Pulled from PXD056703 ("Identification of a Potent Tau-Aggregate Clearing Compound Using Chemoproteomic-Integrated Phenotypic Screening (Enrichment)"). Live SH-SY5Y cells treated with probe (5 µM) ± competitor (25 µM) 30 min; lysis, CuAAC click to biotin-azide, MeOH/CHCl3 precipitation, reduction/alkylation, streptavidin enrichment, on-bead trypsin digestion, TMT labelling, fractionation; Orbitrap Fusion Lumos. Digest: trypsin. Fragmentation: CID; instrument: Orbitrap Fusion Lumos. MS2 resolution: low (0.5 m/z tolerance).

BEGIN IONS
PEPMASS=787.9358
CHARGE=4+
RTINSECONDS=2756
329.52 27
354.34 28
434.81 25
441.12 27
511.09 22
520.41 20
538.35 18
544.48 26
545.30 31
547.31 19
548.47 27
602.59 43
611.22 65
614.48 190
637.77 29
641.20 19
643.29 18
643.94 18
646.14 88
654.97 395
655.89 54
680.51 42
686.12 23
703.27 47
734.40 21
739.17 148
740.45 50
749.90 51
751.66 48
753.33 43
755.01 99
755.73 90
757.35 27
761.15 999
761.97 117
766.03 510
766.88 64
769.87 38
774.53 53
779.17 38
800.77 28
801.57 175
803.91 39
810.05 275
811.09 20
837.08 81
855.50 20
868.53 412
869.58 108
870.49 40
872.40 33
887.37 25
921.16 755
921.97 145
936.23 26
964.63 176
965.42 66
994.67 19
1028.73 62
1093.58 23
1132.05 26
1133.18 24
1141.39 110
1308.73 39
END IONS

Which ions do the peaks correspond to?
{"520.41": "y3", "872.40": "y14²⁺", "921.16": "y15²⁺", "614.48": "y15³⁺", "964.63": "y16²⁺", "1028.73": "y17²⁺", "1141.39": "y19²⁺", "761.15": "y19³⁺", "544.48": "b3", "740.45": "b5", "868.53": "b6", "434.81": "b6²⁺", "1093.58": "b8", "1308.73": "b10", "654.97": "b10²⁺", "739.17": "b12²⁺", "774.53": "b13²⁺", "810.05": "b14²⁺", "646.14": "b10-H2O²⁺", "766.03": "y11²⁺ or b13-NH3²⁺", "837.08": "y13²⁺ or y21³⁺", "869.58": "b6 13C"}

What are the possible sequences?
DK[TMT6plex]APVQPQQSPAAAPGGTDEK[TMT6plex]PSGK[TMT6plex] (prob. 98%)

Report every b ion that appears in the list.
b3, b5, b6, b8, b10, b12, b13 and b14.